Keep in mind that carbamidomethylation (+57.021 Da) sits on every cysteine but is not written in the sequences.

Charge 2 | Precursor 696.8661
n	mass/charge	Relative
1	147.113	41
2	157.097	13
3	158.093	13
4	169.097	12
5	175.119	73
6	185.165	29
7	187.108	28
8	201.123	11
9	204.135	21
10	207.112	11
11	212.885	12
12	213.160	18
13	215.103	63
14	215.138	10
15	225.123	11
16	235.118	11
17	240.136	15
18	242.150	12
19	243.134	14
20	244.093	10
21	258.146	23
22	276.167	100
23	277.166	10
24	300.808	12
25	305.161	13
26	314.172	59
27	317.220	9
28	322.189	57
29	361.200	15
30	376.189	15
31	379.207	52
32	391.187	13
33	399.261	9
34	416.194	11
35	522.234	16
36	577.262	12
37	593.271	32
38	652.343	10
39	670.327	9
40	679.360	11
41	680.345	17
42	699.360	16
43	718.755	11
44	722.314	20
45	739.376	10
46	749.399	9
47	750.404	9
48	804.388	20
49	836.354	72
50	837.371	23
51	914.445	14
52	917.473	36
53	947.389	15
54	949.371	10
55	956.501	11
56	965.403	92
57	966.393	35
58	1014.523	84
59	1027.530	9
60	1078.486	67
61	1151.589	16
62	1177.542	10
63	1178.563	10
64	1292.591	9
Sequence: LQHPLGVAWDEK
Confidence: 0.99
Alternative assignments: n/a
Elemental formula: C64H97N17O18
Matched intensity: 21%
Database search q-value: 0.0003
Measured neutral mass: 1391.718 Da
Order taken from the database: L1-Q2, G6-A8, W9-E11
Ions assigned: 147.113 y1 +K, 577.262 y4 +WDE, 804.388 y7 +GVA, 917.473 y8 +L, 1014.523 y9 +P, 1151.589 y10 +H, 242.150 b2 +LQ, 379.207 b3 +H, 258.146 y2-H2O, 225.123 b2-NH3, 361.200 b3-H2O

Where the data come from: Origin (species): Rattus norvegicus. Sample conditions: strain: Sprague-Dawley; material: liver; treatment: none (standard diet alone); dose: 0 mg/kg body weight; medium: standard diet; time: 12 weeks. The enzyme used for digestion was trypsin. How were the spectra acquired? On Q Exactive, using HCD.